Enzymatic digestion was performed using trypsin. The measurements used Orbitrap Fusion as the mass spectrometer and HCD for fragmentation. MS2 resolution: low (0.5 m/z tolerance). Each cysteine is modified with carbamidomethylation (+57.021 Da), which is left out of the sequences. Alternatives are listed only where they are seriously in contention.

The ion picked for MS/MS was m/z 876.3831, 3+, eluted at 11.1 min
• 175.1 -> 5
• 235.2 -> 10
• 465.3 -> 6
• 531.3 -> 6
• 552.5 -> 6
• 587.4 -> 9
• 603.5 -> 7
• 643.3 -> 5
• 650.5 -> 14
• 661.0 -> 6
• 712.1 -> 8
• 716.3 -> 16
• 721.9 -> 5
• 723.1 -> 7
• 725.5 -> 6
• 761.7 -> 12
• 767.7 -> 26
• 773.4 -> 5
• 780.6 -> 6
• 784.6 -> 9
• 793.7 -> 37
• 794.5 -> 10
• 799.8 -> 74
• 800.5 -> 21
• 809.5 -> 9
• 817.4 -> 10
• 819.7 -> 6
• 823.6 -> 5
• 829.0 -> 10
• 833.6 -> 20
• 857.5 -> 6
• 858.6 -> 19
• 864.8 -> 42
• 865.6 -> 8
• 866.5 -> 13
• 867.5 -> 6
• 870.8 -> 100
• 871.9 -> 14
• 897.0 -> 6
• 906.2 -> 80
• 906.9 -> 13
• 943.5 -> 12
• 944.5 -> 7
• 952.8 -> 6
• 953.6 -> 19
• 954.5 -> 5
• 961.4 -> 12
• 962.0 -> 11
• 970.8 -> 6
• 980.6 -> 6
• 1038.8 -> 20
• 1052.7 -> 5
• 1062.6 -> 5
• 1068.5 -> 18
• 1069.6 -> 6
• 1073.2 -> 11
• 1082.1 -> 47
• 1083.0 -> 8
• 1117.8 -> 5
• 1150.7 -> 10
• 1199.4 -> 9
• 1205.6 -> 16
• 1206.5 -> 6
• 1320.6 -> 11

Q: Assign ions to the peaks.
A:
m/z 175.1: y1
m/z 465.3: b4
m/z 603.5: y11^2
m/z 650.5: y6
m/z 661.0: y12^2
m/z 712.1: b12^2
m/z 767.7: y20^3
m/z 780.6: b13^2
m/z 784.6: y14-H2O^2
m/z 793.7: y14^2
m/z 799.8: y21^3
m/z 817.4: b7
m/z 829.0: b14-H2O^2
m/z 833.6: y22^3
m/z 857.5: y15^2
m/z 866.5: y8
m/z 867.5: y8+i
m/z 870.8: p-H2O^3
m/z 897.0: y16-H2O^2
m/z 906.2: y16^2
m/z 953.6: y9
m/z 954.5: y9+i
m/z 980.6: b17-H2O^2
m/z 1038.8: y18^2
m/z 1052.7: b19-H2O^2
m/z 1068.5: y10
m/z 1069.6: y10+i
m/z 1073.2: y19-H2O^2
m/z 1082.1: y19^2
m/z 1150.7: y20^2
m/z 1199.4: y21^2
m/z 1205.6: y11
m/z 1206.5: y11+i
m/z 1320.6: y12

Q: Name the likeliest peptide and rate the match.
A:
- ETPHSHQPQHQDHDSSESGMLSR | 0.99

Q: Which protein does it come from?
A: Glutaminase liver isoform, mitochondrial (GLS2, Q9UI32), residues 49 to 71.

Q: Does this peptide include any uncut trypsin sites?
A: There are none.